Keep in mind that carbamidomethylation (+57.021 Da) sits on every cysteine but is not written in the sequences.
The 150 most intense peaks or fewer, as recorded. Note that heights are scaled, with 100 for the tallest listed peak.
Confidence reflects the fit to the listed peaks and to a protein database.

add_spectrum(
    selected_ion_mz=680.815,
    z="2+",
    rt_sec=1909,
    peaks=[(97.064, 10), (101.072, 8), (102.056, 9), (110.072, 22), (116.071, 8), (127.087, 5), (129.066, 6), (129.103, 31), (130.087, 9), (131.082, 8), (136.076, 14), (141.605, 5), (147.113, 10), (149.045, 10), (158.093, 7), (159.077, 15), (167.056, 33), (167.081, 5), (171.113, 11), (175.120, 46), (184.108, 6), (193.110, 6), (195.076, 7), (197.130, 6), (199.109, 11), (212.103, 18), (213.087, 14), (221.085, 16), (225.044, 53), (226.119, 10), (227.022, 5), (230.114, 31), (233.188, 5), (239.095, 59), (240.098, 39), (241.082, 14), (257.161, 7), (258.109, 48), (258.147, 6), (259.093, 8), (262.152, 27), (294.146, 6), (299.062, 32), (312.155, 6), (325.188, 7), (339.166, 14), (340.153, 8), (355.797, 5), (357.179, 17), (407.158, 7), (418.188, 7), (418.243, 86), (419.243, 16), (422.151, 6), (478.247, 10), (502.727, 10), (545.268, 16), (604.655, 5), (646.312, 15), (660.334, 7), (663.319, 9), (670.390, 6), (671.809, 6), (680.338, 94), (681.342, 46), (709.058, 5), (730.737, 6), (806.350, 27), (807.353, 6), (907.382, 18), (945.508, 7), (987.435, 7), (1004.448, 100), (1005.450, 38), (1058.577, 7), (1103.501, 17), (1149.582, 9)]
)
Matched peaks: 175.12 = y1 | 262.15 = y2 | 545.27 = y5 | 646.31 = y6 | 806.35 = y7 | 907.38 = y8 | 1004.45 = y9 | 502.73 = y9 2+ | 1103.50 = y10 | 258.11 = b2 | 357.18 = b3 | 158.09 = y1-NH3 | 987.44 = y9-NH3 | 241.08 = b2-NH3 | 339.17 = b3-H2O | 340.15 = b3-NH3 | 101.07 = a1 | 230.11 = a2 | 671.81 = precursor-H2O 2+ | 102.06 = imm E | 807.35 = y7 M+1 | 1005.45 = y9 M+1
Potential peptides:
#1 QEVPTCTGPESR, 99%
Modifications: only the fixed ones | Chemical formula: C54H89N17O22S | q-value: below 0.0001 | Taxon: Homo sapiens

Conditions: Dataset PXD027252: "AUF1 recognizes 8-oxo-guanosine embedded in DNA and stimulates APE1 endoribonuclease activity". Derived from Homo sapiens. Peptides were produced with trypsin as the protease. Fragmentation was carried out by HCD, with Q Exactive as the instrument.